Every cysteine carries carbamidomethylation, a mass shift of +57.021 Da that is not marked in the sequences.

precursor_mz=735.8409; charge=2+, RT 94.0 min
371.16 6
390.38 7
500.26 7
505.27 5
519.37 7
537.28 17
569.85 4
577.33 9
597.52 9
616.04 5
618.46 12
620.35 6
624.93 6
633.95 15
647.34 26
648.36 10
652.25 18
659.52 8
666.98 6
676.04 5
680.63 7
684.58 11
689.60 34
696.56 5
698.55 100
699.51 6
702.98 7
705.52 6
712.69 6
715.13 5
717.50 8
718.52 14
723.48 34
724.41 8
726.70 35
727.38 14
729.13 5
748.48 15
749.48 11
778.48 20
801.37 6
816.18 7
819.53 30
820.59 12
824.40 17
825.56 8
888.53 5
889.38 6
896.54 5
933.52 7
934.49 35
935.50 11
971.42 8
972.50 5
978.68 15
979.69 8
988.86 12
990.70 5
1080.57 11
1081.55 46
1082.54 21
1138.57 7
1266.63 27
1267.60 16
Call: KLEEFTADFGQEG (firm, 99%)
PTMs: none | Calculated mass: 1469.6674 Da | Mass error: -0.1 ppm | Cleavages seen: 10 of 12 | Protein: vesicle-fusing ATPase (CGI_10010435, K1QKK5) | Protein's organism: Magallana gigas | Measured neutral mass: 1469.667 Da | Order taken from the database: K1-E3
Ion assignments: 371.16: b3+, 500.26: b4+, 537.28: y5+, 633.95: b11++, 647.34: b5+, 648.36: b5+ isotope, 652.25: y6+, 698.55: b12++, 723.48: y7+, 724.41: y7+ isotope, 726.70: precursor-H2O++, 748.48: b6+, 801.37: b7-H2O+, 819.53: b7+, 820.59: b7+ isotope, 824.40: y8+, 825.56: y8+ isotope, 934.49: b8+, 935.50: b8+ isotope, 971.42: y9+, 972.50: y9+ isotope, 1081.55: b9+, 1082.54: b9+ isotope, 1138.57: b10+, 1266.63: b11+, 1267.60: b11+ isotope

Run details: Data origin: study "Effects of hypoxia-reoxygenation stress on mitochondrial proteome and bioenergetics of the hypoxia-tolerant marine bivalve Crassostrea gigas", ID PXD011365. The sample originates from Magallana gigas. Recorded for this sample: material: gill mitochondria; extract: phosphoprotein-enriched mitochondrial proteins. The enzyme used for digestion was trypsin. Precursors were fragmented using CID. The fragment scans are low resolution (about ±0.5 m/z).